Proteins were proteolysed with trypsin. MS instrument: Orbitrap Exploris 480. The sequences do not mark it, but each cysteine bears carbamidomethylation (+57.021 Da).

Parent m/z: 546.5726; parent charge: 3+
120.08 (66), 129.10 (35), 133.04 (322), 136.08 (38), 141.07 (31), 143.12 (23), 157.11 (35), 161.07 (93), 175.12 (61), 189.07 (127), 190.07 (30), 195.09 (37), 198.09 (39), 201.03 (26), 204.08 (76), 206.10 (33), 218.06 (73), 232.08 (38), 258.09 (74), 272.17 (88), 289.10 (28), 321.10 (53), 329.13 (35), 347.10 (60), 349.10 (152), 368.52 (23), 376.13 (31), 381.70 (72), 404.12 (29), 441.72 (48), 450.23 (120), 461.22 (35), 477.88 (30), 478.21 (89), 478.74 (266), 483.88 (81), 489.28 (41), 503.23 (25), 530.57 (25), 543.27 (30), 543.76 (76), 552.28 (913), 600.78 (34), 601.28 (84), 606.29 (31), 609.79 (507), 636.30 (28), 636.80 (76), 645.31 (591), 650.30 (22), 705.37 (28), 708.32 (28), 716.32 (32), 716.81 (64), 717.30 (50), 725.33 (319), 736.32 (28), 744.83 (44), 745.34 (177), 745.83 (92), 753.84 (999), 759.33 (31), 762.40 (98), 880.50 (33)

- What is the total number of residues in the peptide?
  Its length is 15 residues.

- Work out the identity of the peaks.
  175.12: y1 +R
272.17: y2 +P
705.37: y6
762.40: y7 +G
381.70: y7++
450.23: y8++ +H
478.74: y9++ +G
552.28: y10++ +F
609.79: y11++ +D
645.31: y12++ +A
725.33: y13++ +C
483.88: y13+++
753.84: y14++ +G
189.07: b2 +MG
349.10: b3 +C
157.11: y1-H2O
441.72: y8-NH3++
543.76: y10-NH3++
600.78: y11-H2O++
601.28: y11-NH3++
636.30: y12-H2O++
636.80: y12-NH3++
716.32: y13-H2O++
716.81: y13-NH3++
744.83: y14-H2O++
161.07: a2
321.10: a3
190.07: internal-GC-CO
195.09: internal-GH
204.08: internal-CA-CO
218.06: internal-GC
232.08: internal-CA
289.10: internal-GCA
347.10: internal-CAD
404.12: internal-GCAD
120.08: F immonium
133.04: C(cam) immonium
136.08: Y immonium

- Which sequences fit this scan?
  MGCADFGHGGGYRPR
Certainty: 0.99